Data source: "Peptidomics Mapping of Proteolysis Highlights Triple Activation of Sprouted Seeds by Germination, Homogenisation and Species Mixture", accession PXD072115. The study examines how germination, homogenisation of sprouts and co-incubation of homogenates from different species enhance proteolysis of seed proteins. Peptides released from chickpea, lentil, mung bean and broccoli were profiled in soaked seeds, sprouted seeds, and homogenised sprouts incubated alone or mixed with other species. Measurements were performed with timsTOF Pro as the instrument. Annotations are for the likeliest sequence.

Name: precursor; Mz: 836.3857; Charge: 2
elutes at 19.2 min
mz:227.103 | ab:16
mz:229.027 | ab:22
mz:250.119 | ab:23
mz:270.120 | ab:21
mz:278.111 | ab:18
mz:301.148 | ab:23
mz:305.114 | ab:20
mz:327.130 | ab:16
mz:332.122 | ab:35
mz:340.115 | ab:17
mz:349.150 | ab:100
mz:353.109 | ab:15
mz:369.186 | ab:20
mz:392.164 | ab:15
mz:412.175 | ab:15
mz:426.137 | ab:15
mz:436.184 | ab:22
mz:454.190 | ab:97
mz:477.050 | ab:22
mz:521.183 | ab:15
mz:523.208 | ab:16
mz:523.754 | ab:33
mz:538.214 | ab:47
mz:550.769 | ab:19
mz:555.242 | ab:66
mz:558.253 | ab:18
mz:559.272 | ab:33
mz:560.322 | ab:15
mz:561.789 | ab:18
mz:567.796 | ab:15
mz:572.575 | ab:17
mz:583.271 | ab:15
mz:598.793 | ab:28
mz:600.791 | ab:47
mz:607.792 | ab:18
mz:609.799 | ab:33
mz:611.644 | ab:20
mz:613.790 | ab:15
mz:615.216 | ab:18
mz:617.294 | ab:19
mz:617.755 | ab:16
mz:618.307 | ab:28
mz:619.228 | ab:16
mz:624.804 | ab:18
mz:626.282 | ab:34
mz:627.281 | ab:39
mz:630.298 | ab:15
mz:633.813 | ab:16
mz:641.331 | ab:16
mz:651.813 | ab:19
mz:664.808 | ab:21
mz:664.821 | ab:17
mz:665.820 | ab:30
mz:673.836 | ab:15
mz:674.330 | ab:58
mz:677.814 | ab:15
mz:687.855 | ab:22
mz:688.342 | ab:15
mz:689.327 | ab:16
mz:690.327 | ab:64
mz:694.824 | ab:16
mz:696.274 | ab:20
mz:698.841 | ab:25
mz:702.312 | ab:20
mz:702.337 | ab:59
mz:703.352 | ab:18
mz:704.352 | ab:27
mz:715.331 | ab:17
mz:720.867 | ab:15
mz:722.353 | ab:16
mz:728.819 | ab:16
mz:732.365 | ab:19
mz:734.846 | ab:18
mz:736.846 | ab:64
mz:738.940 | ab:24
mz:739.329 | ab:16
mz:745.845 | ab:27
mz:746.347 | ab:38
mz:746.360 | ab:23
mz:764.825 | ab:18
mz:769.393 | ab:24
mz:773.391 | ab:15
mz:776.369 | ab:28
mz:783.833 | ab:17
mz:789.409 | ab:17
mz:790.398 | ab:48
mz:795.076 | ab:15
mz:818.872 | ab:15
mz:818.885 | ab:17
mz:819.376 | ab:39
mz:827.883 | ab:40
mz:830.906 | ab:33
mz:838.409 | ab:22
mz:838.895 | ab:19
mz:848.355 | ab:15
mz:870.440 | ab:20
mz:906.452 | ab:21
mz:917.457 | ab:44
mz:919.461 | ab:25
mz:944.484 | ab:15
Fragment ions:
454.190  y4
555.242  y5
626.282  y6
278.111  b2
349.150  b3
690.327  b6
789.409  b7
917.457  b8
523.754  b9^2+
559.272  b10^2+
609.799  b11^2+
673.836  b12^2+
702.337  b13^2+
745.845  b14^2+
436.184  y4-18
538.214  y5-17
689.327  y13-17^2+
332.122  b3-17
550.769  b10-17^2+
600.791  b11-18^2+
664.821  b12-18^2+
736.846  b14-18^2+
250.119  a2
827.883  precursor-17^2+
301.148  ATQ internal
746.347  b14^2+ 13C
ID: NYAQGRVQEATQGSY [0.99]
Modified residues: none; Elemental formula: C70H106N22O26; Theoretical neutral mass: 1670.7649 Da; Error: -4.8 ppm; Cleavages seen: 11 of 14; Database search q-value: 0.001; From protein: Oleosin (LOC101488878, A0A1S2Y8R4); Residues: 139-153; Observed mass: 1670.757 Da; Peptide ends: one end was not made by the enzyme